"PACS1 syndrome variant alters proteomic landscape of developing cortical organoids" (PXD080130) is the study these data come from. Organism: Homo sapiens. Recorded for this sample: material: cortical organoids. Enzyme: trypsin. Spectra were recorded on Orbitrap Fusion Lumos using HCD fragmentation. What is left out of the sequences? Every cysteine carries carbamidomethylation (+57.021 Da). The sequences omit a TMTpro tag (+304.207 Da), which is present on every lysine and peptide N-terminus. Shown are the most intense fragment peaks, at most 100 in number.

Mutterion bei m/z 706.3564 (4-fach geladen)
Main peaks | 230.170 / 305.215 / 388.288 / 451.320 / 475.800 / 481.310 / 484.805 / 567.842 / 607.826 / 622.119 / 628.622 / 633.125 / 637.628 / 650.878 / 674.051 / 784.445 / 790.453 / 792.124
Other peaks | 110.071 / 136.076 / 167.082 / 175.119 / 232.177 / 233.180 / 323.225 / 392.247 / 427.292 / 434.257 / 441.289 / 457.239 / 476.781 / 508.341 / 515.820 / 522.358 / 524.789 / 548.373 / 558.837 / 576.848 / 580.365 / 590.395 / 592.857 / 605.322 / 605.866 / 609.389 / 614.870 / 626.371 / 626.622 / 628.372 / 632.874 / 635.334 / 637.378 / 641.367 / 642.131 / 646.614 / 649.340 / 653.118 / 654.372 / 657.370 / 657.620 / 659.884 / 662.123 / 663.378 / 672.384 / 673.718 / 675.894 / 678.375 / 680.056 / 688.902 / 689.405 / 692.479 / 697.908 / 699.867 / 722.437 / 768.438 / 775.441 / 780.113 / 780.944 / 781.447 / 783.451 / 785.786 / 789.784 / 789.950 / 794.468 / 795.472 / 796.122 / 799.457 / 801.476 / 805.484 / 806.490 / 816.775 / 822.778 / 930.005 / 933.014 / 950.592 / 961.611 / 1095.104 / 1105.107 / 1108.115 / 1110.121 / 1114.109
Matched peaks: y1 (451.320), y6 (961.611), y6++ (481.310), b1 (392.247), b3++ (441.289), b4++ (524.789), y2-NH3 (590.395), y7-H3PO4++ (515.820), y9-H3PO4++ (614.870), b4-H3PO4 (950.592), b4-H3PO4++ (475.800), b6-H3PO4++ (607.826), b8-H3PO4++ (699.867), intact tag (305.215)
Match: SGKS(ph)PS(ph)PSPTS(ph)PGSLRK [40%] or SGKS(ph)PSPS(ph)PTS(ph)PGSLRK [40%]